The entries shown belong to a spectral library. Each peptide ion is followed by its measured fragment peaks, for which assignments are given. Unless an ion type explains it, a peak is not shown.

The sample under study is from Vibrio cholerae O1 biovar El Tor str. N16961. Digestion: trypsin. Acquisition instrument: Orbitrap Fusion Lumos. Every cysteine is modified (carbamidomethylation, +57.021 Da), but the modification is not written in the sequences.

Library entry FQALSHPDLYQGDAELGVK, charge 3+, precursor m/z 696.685
[101.0713,7] "immonium Q"
[110.0716,20] "immonium H"
[120.0811,100] "immonium F"
[129.1026,25] "y1-18"
[130.0864,10] "y1-17"
[136.0760,25] "immonium Y"
[147.1131,27] "y1"
[201.1231,7] "internal LS"
[225.1004,7] "internal SH"
[259.1085,12] "b2-17"
[276.1343,27] "b2"
[303.2061,10] "y3"
[347.1700,9] "b3"
[409.2207,11] "internal ALSH"
[416.2868,12] "y4"
[616.3709,10] "y6"
[788.4206,28] "y8"
[862.4526,12] "y16-18^2"
[898.4560,7] "y9-18"
[899.4442,10] "y9-17"
[906.9603,21] "y17^2"
[916.4736,10] "y9"
[962.4824,10] "b18-18^2"
[1079.5277,10] "y10"
[1175.6123,7] "y11-17"
[1404.7051,30] "y13"
P(correct): 0.99

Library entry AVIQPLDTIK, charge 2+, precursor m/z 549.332
[101.0713,3] "immonium Q"
[129.1026,3] "y1-18"
[143.1182,27] "a2"
[147.1131,4] "y1"
[171.1131,22] "b2"
[242.1503,23] "internal IQ"
[284.1973,7] "b3"
[326.1718,5] "internal PLD"
[343.7088,4] "y6^2"
[361.2439,5] "y3"
[398.7326,7] "y7-18^2"
[427.2201,7] "internal PLDT"
[476.2728,6] "y4"
[540.3042,5] "internal PLDTI"
[589.3583,3] "y5"
[668.3935,4] "y6-18"
[686.4090,100] "y6"
[796.4582,9] "y7-18"
[797.4429,27] "y7-17"
[814.4680,10] "y7"
[927.5521,23] "y8"
P(correct): 0.99